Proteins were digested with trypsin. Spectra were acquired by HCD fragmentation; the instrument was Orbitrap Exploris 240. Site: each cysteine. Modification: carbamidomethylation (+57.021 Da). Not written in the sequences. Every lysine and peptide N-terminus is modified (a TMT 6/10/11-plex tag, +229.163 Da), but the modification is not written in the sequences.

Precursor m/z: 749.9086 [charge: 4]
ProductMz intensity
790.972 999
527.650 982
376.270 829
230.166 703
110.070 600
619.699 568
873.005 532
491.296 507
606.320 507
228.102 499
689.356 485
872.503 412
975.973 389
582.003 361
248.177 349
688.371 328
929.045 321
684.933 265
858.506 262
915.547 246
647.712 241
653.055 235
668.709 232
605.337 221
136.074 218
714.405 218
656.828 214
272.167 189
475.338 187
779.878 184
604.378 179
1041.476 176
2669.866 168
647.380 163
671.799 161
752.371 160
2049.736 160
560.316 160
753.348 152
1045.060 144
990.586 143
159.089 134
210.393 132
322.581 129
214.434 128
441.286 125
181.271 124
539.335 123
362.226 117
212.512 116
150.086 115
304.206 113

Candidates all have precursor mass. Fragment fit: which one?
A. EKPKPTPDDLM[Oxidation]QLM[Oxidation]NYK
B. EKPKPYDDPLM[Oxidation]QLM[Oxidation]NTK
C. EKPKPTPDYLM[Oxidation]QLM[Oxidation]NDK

C, peptide EKPKPTPDYLM[Oxidation]QLM[Oxidation]NDK.

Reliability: 99%
Fragment matches: 376.270 is y1, 491.296 is y2, 605.337 is y3, 752.371 is y4, 684.933 is b6++, 790.972 is b8++, 527.650 is b8+++, 872.503 is b9++, 582.003 is b9+++, 929.045 is b10++, 619.699 is b10+++, 668.709 is b11+++, 688.371 is y4-CH4SO, 136.074 is immonium Y, 230.166 is cleaved tag, 873.005 is b9++ 13C